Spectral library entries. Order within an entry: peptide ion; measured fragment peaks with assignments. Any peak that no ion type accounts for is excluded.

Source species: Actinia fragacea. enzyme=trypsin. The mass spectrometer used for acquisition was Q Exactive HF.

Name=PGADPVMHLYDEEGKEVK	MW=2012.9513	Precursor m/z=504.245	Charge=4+
- 101.071:24 (int. GA-28)
- 102.055:48 (immonium E)
- 104.053:30 (immonium M)
- 110.071:78 (immonium H)
- 129.066:26 (int. GA)
- 129.102:100 (y1-18)
- 130.086:42 (y1-17)
- 136.075:54 (immonium Y)
- 147.113:52 (y1)
- 155.081:31 (b2)
- 169.133:17 (int. PV-28)
- 197.128:19 (int. PV)
- 217.081:19 (int. DE-28)
- 226.118:27 (b3)
- 244.092:13 (int. GAD)
- 245.076:19 (int. DE)
- 246.180:35 (y2)
- 251.149:15 (int. HL)
- 269.106:15 (int. MH)
- 280.673:15 (y5^2)
- 323.135:12 (b4-18)
- 341.144:83 (b4)
- 357.212:15 (y3-18)
- 403.184:24 (b8^2)
- 438.196:21 (b5)
- 465.226:15 (int. PVMH)
- 529.236:13 (int. HLYD)
- 558.608:26 (y14^3)
- 560.338:27 (y5)
- 598.772:25 (b11^2)
- 668.304:15 (b7)
- 673.829:21 (y11^2)
- 689.379:25 (y6)
- 739.348:21 (y12^2)
- 837.409:17 (y14^2)
- 1096.509:25 (y9)
END
Probability: 0.99

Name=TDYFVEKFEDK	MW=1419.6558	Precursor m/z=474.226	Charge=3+
- 102.055:9 (immonium E)
- 120.081:100 (immonium F)
- 129.102:50 (y1-18)
- 130.086:23 (y1-17)
- 136.075:66 (immonium Y)
- 147.112:27 (y1)
- 189.087:15 (a2)
- 217.082:17 (b2)
- 262.138:16 (y2)
- 521.268:16 (y8^2)
- 538.250:21 (y4)
- 666.344:15 (y5)
- 795.386:31 (y6)
- 894.454:25 (y7)
- 1041.525:14 (y8)
END
Probability: 0.99

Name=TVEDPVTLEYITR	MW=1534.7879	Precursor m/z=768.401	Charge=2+
- 102.055:4 (immonium E)
- 136.075:3 (immonium Y)
- 169.133:14 (int. PV-28)
- 173.128:100 (a2)
- 175.119:10 (y1)
- 197.128:8 (int. PV)
- 201.123:50 (b2)
- 227.064:4 (int. ED-18)
- 229.117:3 (int. VE)
- 243.133:3 (int. LE)
- 245.077:3 (int. ED)
- 276.167:4 (y2)
- 280.165:3 (int. PVT-18)
- 298.176:5 (int. PVT)
- 330.165:7 (b3)
- 389.249:5 (y3)
- 445.192:7 (b4)
- 537.299:5 (y9-18^2)
- 546.306:10 (y9^2)
- 552.310:10 (y4)
- 681.352:12 (y5)
- 794.435:13 (y6)
- 895.485:45 (y7)
- 994.558:12 (y8)
- 1091.605:99 (y9)
- 1206.629:28 (y10)
- 1317.658:5 (y11-18)
- 1335.674:42 (y11)
END
Probability: 0.99